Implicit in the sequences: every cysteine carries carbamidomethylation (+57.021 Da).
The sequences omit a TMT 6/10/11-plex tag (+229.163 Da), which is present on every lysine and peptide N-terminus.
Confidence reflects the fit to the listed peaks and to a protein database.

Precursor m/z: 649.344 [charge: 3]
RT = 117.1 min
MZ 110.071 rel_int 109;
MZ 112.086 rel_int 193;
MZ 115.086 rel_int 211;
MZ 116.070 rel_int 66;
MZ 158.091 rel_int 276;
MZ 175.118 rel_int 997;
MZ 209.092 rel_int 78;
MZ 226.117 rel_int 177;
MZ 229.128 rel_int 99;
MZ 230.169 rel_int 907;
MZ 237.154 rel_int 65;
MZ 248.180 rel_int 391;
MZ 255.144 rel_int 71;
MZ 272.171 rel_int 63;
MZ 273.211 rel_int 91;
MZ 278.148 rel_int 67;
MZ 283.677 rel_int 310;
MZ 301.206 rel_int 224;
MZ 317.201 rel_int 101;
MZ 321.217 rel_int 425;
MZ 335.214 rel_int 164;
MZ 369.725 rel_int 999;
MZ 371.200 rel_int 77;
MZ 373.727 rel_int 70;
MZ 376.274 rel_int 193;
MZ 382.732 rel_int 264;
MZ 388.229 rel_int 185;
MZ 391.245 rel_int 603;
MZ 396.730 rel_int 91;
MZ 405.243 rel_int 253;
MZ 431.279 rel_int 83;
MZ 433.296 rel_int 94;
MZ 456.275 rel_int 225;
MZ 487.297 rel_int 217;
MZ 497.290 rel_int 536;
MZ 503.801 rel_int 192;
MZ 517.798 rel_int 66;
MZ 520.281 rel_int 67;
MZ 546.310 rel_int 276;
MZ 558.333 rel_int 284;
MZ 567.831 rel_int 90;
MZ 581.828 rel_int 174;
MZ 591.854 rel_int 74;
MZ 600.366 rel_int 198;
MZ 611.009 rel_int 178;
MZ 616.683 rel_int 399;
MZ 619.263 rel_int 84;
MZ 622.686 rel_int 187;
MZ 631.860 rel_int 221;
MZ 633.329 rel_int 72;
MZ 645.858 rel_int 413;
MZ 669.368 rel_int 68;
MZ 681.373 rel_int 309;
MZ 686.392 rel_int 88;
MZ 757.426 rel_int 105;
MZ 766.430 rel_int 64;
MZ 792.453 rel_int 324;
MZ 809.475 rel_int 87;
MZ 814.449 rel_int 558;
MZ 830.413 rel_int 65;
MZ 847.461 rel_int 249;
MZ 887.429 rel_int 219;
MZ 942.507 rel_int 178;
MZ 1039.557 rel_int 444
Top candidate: SRPVS(ph)APQGAQAVAAAR
Match confidence: 99%
Runners-up: -
From protein: Uncharacterized protein (CHLRE_01g029800v5, A0A2K3E6P4)
Residues the ladder does not order: P3-V4, S5-A6
Assigned peaks: 112.086 is immonium R-NH3 | 158.091 is y1-NH3 | 175.118 is y1 | 226.117 is internal-PQ | 229.128 is y2-NH3 | 230.169 is intact tag | 237.154 is b2++ | 317.201 is b1 | 335.214 is b4++ | 369.725 is b5-H3PO4++ | 371.200 is y4-NH3 | 388.229 is y4 | 405.243 is b6-H3PO4++ | 456.275 is b2-NH3 | 487.297 is y5 | 517.798 is b8-H3PO4++ | 520.281 is y11++ | 546.310 is b9-H3PO4++ | 558.333 is y6 | 581.828 is b10-H3PO4++ | 616.683 is precursor-H3PO4+++ | 645.858 is b11-H3PO4++ | 669.368 is y7-NH3 | 681.373 is b12-H3PO4++ | 686.392 is y7 | 757.426 is y8 | 766.430 is b14-H3PO4++ | 809.475 is b6-H3PO4 | 814.449 is y9 | 942.507 is y10 | 1039.557 is y11

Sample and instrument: The sample was obtained from Chlamydomonas reinhardtii. Sample conditions: method: TMT 6-plex, Q Exactive Plus. Digestion enzyme: trypsin. Fragmentation method: HCD.